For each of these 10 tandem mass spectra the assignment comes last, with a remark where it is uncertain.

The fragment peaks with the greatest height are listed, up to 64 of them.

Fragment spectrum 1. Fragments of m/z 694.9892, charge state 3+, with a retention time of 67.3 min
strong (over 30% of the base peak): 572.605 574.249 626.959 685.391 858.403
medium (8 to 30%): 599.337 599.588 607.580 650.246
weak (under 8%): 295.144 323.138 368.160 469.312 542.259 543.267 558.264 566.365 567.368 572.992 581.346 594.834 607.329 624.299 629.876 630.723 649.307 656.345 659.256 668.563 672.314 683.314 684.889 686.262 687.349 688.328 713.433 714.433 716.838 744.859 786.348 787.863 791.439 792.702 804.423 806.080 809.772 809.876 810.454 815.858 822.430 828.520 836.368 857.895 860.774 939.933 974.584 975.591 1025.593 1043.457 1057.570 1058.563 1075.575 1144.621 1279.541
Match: GFYPWGQYNR[+28.0313]GGYGNYR
Estimated confidence: probable
Chemical formula: C98H127N27O25
Precursor mass error: -1.9 ppm
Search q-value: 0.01
From protein: Thyroid hormone receptor-associated protein 3 (Thrap3, Q569Z6)
Fragment assignments: 368.160 is b3+, 572.605 is y14+++, 624.299 is y10++, 626.959 is y15+++, 649.307 is b10++, 672.314 is y5+, 688.328 is y11++, 716.838 is y12++, 786.348 is y7+, 787.863 is b13++, 809.876 is y13++, 836.368 is b7+, 858.403 is y14++, 939.933 is y15++

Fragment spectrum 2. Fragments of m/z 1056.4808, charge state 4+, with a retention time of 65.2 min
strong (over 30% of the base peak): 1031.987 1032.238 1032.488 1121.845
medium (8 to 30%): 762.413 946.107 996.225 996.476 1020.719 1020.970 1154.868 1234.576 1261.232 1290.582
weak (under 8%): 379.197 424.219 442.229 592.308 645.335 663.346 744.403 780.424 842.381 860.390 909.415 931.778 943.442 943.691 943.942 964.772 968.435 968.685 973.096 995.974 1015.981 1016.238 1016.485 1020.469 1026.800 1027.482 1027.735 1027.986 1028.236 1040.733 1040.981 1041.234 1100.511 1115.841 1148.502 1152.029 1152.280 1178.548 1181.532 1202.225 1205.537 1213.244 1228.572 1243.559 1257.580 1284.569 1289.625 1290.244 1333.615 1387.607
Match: unknown

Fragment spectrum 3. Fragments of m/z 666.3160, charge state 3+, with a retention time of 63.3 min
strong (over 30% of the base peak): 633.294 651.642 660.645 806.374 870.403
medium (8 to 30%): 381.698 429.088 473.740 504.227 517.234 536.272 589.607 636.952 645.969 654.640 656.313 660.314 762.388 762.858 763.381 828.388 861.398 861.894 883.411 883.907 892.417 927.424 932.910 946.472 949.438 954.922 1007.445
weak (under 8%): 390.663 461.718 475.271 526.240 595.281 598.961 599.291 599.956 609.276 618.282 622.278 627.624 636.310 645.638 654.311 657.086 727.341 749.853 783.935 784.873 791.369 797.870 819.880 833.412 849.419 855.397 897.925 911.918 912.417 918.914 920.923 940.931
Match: VNQSALEAVTPSPSFQQR, carrying a calcium ion in place of two protons (+37.947 Da) at an undetermined site
Estimated confidence: uncertain
Fragment assignments: 381.698 is y6++, 473.740 is y8++, 595.281 is y16+++, 633.294 is y17+++, 660.314 is p-H2O+++, 660.645 is p-NH3+++, 762.388 is y6+, 784.873 is y14++, 819.880 is y15-NH3++, 828.388 is y15++, 849.419 is y7+, 883.411 is y16-H2O++, 883.907 is y16-NH3++, 892.417 is y16++, 940.931 is y17-NH3++, 946.472 is y8+, 949.438 is y17++

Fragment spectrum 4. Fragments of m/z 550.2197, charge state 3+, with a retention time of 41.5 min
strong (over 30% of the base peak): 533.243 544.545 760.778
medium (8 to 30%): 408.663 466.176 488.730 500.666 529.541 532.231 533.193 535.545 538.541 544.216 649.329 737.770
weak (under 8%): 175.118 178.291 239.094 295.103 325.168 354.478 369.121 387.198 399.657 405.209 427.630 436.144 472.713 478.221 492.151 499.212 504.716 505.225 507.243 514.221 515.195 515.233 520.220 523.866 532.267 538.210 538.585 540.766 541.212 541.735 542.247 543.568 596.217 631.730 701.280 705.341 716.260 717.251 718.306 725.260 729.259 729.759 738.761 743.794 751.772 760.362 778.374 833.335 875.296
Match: KAEEMEDEPFTER + a calcium ion in place of two protons (+37.947 Da) (site open)
Estimated confidence: probable
From protein: Thyroid hormone receptor-associated protein 3 (Thrap3, Q569Z6)
Fragment assignments: 175.118 is y1+, 325.168 is y5++, 387.198 is y3-H2O+, 399.657 is y6-H2O++, 405.209 is y3+, 408.663 is y6++, 466.176 is y7++, 492.151 is b8-NH3++, 500.666 is b8++, 544.216 is p-H2O+++, 544.545 is p-NH3+++, 596.217 is y9++, 649.329 is y5+, 701.280 is b6-NH3+, 716.260 is y11-H2O++, 718.306 is b6+, 725.260 is y11++, 729.259 is b12-NH3++, 729.759 is b12-NH3++ isotope, 737.770 is b12++, 751.772 is y12-H2O++, 760.778 is y12++, 833.335 is b7+

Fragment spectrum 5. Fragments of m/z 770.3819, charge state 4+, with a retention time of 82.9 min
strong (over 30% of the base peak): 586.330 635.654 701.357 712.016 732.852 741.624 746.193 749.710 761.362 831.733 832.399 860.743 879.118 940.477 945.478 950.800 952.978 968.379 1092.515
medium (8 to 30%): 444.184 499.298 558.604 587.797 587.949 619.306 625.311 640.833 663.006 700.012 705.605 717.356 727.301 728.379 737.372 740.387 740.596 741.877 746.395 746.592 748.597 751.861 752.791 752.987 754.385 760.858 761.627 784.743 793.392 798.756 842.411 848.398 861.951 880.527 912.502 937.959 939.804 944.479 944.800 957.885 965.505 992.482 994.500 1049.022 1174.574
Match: N[+0.9840]GRDPGEVRPDITHQSLLM[+15.9949]LMDSPLNR
Estimated confidence: probable
Chemical formula: C128H212N40O44S2
Precursor mass error: -1.2 ppm
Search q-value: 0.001
From protein: Ribosomal RNA small subunit methyltransferase NEP1 (Emg1, O35130)
Fragment assignments: 444.184 is b4+, 499.298 is y4+, 558.604 is b15+++, 586.330 is y5+, 625.311 is b17+++, 663.006 is b18+++, 701.357 is y6+, 712.016 is b19+++, 727.301 is b7+, 741.624 is y26++++, 741.877 is y26++++ isotope, 749.710 is b20+++, 754.385 is p-CH4SO++++, 784.743 is y20+++, 793.392 is b21+++, 831.733 is b22+++, 832.399 is y7+, 860.743 is b23+++, 879.118 is y23+++, 945.478 is y8+, 1049.022 is y18++, 1092.515 is y9+

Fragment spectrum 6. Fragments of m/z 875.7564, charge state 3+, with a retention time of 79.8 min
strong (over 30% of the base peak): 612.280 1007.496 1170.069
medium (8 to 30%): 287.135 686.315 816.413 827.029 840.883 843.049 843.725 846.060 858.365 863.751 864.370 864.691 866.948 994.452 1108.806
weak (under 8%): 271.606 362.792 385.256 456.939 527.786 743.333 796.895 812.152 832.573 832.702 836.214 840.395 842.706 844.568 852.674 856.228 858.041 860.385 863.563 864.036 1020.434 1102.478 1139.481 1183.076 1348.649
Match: M[+15.9949]IPAVAANIHPTGSGPTPPGMPPMPGN
Estimated confidence: uncertain
Fragment assignments: 287.135 is y3+, 612.280 is y6+, 816.413 is b17++, 994.452 is y10+, 1007.496 is b21++, 1170.069 is b24++, 1183.076 is y25++

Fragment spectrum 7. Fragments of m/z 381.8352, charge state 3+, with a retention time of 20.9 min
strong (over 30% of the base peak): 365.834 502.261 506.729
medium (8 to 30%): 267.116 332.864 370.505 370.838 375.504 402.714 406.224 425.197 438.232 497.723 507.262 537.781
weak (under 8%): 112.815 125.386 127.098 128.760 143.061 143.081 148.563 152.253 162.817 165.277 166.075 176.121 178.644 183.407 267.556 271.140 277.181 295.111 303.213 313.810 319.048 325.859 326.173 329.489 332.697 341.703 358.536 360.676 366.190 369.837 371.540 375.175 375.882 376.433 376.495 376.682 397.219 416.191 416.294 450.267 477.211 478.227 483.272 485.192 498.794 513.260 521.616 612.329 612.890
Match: MYEEHLKR plus a calcium ion in place of two protons (+37.947 Da), site not determined
Estimated confidence: probable
Fragment assignments: 267.116 is a2+, 277.181 is y4++, 295.111 is b2+, 303.213 is y2+, 332.697 is y5-H2O++, 341.703 is y5++, 416.191 is y6-H2O++, 416.294 is y3+, 425.197 is y6++, 485.192 is b7++, 497.723 is y7-H2O++, 506.729 is y7++

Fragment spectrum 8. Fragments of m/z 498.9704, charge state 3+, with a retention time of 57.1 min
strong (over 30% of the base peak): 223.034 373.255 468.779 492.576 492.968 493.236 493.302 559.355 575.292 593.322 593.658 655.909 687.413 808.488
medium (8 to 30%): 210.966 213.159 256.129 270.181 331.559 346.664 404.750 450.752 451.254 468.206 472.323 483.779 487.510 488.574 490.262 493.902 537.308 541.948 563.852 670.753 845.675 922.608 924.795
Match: SPALK[+14.0157]SPLQSVVVR
Estimated confidence: probable
Chemical formula: C67H119N19O19
Precursor mass error: -2.4 ppm
From protein: Thyroid hormone receptor-associated protein 3 (Thrap3, Q569Z6)
Fragment assignments: 256.129 is b3+, 373.255 is y3+, 404.750 is b8++, 468.779 is b9++, 472.323 is y4+, 492.968 is p-H2O+++, 493.302 is p-H2O+++ isotope, 559.355 is y5+, 563.852 is y10++, 655.909 is y12++, 687.413 is y6+, 808.488 is b8+

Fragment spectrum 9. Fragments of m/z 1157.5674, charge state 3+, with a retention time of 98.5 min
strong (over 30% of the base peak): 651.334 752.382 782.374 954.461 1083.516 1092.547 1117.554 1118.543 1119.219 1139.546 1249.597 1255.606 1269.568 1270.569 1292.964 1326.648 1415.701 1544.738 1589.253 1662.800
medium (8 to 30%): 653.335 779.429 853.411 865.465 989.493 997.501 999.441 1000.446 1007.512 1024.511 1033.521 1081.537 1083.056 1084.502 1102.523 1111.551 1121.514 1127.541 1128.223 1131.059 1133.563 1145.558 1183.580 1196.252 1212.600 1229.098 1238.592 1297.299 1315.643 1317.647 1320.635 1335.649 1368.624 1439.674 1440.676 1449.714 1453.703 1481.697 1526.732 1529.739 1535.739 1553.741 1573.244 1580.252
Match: LVLPELM[+15.9949]SPLAPASAPSPTSGPGGASHDTDFRIK and a calcium ion in place of two protons (+37.947 Da), position not fixed by the fragments
Estimated confidence: outside chance
Fragment assignments: 779.429 is y6+, 1118.543 is y9+, 1315.643 is b12+, 1439.674 is y14-H2O+, 1440.676 is y14-NH3+, 1526.732 is b15-H2O+, 1544.738 is y15+, 1573.244 is y31++, 1662.800 is b33++

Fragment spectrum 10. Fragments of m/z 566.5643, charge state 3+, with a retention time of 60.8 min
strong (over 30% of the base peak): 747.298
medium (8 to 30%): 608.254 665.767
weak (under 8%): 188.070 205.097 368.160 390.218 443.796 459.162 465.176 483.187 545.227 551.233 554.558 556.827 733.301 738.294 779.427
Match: GTFHDDRDDGVDYW
Estimated confidence: uncertain
Fragment assignments: 205.097 is y1+, 368.160 is y2+, 465.176 is y3-H2O+, 483.187 is y3+, 608.254 is b11++, 665.767 is b12++, 738.294 is b13-H2O++, 747.298 is b13++

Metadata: The biological source of the sample is Mus musculus. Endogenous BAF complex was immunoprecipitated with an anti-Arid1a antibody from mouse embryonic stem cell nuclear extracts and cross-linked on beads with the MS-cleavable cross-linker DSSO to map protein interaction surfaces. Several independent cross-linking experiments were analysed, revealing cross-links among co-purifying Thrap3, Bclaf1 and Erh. Experimental condition: strain: mouse embryonic stem cells; material: nuclear extract; treatment: DSSO cross-linking; extract: anti-ARID1A immunoprecipitation, high-pH reversed-phase fractionated. The proteins were cleaved with trypsin. These are CID spectra acquired on Orbitrap Fusion Lumos.